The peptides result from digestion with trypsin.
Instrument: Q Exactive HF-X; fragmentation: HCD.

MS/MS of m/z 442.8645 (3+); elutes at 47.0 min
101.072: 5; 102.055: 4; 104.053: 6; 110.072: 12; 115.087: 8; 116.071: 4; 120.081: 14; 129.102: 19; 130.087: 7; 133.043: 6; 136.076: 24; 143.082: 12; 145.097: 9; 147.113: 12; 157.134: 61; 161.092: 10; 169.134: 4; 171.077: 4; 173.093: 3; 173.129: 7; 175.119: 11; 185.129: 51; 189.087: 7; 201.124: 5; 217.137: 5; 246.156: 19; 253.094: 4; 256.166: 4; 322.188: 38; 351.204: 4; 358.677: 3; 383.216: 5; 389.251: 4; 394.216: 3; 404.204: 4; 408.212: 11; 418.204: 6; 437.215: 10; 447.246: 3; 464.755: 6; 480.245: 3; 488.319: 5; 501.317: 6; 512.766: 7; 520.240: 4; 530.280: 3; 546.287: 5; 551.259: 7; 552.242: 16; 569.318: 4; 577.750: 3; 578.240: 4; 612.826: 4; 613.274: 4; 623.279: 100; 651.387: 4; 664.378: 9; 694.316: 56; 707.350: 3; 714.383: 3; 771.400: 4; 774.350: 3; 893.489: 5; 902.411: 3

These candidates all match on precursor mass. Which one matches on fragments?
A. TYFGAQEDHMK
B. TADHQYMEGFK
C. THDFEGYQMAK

B - TADHQYMEGFK. Matches among the b and y ions: 2 for A, 9 for B and 2 for C.

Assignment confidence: very strong
Peak labels: [(147.113, "y_1"), (351.204, "y_3"), (480.245, "y_4"), (774.350, "y_6"), (902.411, "y_7"), (520.240, "y_8(2+)"), (577.750, "y_9(2+)"), (613.274, "y_10(2+)"), (173.093, "b_2"), (129.102, "y_1-H2O"), (130.087, "y_1-NH3"), (145.097, "a_2"), (101.072, "imm(Q)"), (102.055, "imm(E)"), (104.053, "imm(M)"), (110.072, "imm(H)"), (120.081, "imm(F)"), (136.076, "imm(Y)")]
Further peaks fit a co-eluting peptide: TSLMNQYVNKK/3 at m/z 442.57, with b_2 189.087, y_3 389.251, y_4 488.319, y_5 651.387, y_7 893.489